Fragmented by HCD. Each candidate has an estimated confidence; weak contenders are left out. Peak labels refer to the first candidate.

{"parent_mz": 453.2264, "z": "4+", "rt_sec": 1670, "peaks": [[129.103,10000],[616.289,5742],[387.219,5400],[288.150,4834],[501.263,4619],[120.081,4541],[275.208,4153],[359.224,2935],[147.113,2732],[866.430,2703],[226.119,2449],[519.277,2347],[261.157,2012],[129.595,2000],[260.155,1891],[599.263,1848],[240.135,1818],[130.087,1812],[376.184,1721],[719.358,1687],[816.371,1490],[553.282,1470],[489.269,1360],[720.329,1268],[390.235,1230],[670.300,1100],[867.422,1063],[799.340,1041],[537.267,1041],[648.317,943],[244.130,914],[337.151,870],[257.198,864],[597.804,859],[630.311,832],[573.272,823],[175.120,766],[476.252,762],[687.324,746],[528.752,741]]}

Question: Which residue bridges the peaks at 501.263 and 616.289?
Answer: They sit 115.026 apart, and that matches aspartate (D) (residue mass 115.027).

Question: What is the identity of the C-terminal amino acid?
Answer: Lysine, i.e. K.

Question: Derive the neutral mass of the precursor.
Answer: Neutral mass: 1808.876 Da; formula: (m/z − 1.00728) × 4.

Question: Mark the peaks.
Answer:
- imm. F, 120.081
- y1-H2O, 129.103
- y2-NH3^2+, 129.595
- y1-NH3, 130.087
- y1, 147.113
- internal DK, 244.130
- y2-H2O, 257.198
- a2, 260.155
- y2, 275.208
- b2, 288.150
- a3, 359.224
- b3, 387.219
- y3, 390.235
- internal AEKF, 476.252
- b4, 501.263
- y4, 519.277
- b9-H2O^2+, 537.267
- y9-H2O^2+, 553.282
- b10-NH3^2+, 573.272
- y10^2+, 597.804
- b5-NH3, 599.263
- b5, 616.289
- y5-H2O, 630.311
- y5, 648.317
- b6-NH3, 670.300
- b6, 687.324
- y6, 719.358
- b7-NH3, 799.340
- b7, 816.371
- y7, 866.430

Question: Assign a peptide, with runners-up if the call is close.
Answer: RMVNDAEKFAEEDKK (prob. 0.99)

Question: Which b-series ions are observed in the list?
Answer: b2, b3, b4, b5, b6 and b7.

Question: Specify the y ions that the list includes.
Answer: y1, y2, y3, y4, y5, y6, y7 and y10.

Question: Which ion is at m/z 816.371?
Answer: m/z 816.371 corresponds to b7, i.e. the first 7 residues (RMVNDAE), charge 1+.

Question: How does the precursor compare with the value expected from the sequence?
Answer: The deviation from the calculated m/z of 453.2255 is +2.1 ppm.